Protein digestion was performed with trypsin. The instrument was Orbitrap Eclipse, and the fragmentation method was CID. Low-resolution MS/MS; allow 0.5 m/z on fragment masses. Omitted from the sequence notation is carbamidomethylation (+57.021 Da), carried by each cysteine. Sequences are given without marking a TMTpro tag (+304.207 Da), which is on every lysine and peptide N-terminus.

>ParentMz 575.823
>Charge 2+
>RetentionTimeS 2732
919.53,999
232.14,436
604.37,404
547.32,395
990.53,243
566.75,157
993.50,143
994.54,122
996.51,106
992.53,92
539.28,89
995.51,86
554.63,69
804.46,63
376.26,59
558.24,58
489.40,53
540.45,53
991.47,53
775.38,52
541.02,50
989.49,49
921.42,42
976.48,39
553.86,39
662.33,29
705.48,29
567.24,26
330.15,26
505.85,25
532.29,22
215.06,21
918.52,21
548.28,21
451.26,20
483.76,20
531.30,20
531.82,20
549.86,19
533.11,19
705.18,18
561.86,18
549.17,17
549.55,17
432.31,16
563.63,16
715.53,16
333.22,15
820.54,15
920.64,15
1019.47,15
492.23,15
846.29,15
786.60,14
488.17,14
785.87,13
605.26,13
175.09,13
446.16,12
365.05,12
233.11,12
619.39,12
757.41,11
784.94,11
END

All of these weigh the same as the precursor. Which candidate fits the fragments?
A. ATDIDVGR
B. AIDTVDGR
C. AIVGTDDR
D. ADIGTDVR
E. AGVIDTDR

Candidate B, AIDTVDGR. Ion types: b and y; matched: 9 for A, 13 for B, 8 for C, 6 for D and 7 for E.

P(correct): 0.99
Assigned peaks:
919.53 b6
232.14 y2
604.37 b3
547.32 y5
566.75 precursor-H2O++
804.46 b5
376.26 b1
489.40 b2
775.38 y7
976.48 b7
662.33 y6
705.48 b4
330.15 y3-NH3
548.28 y5 13C
920.64 b6 13C
605.26 b3 13C